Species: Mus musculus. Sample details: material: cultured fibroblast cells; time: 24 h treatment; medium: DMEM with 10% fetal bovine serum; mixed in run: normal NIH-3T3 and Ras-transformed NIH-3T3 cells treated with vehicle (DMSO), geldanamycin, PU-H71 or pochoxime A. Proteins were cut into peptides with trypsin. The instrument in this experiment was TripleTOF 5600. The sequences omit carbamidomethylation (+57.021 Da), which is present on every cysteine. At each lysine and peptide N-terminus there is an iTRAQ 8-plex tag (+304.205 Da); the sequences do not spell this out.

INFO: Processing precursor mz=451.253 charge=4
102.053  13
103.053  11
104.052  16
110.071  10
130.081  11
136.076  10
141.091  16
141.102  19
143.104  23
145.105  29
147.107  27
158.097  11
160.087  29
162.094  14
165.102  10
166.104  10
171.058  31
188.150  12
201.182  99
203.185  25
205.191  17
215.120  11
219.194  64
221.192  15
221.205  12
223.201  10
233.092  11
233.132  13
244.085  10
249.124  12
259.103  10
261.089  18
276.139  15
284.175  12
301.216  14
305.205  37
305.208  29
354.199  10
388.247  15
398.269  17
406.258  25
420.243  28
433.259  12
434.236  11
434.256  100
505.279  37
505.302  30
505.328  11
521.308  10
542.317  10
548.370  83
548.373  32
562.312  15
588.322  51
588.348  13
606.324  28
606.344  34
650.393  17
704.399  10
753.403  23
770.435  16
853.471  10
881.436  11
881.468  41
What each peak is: 104.05 -> imm M | 406.26 -> a1 | 434.26 -> b1 | 505.30 -> b2 | 548.37 -> y2 | 588.32 -> b3-H2O | 606.34 -> b3 | 753.40 -> b4 | 853.47 -> a5 | 881.47 -> b5
Match: EATFQMELPK (99%)
Matched intensity: 29%
Source protein: Inter-alpha-trypsin inhibitor heavy chain H4 (ITIH4, Q3T052)
Residues: 67-76
Organism: Bos taurus
Measured neutral mass: 1800.983 Da
Order taken from the database: M6-L8, P9-K10